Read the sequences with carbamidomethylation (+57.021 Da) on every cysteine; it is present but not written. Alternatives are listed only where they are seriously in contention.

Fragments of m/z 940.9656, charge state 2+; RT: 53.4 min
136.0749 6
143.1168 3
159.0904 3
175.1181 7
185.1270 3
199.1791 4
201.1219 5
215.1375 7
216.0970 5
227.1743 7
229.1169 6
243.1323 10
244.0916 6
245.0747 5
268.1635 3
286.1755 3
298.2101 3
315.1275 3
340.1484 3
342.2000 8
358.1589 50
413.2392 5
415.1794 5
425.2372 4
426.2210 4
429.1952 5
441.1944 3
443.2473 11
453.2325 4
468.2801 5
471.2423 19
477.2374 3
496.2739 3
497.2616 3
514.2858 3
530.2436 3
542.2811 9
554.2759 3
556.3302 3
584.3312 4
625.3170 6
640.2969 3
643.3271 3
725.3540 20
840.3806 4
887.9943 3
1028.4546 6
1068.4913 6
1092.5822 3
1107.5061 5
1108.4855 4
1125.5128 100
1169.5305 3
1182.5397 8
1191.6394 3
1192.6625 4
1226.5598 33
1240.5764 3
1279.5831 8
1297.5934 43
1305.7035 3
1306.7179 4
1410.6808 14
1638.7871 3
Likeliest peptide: no peptide assigned
Precursor neutral mass: 1879.917 Da

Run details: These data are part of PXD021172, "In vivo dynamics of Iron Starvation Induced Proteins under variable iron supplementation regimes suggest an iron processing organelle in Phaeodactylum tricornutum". The sample was prepared from Phaeodactylum tricornutum. Sample details: material: cells. Proteolysis was carried out with trypsin. Source instrument: Q Exactive Plus.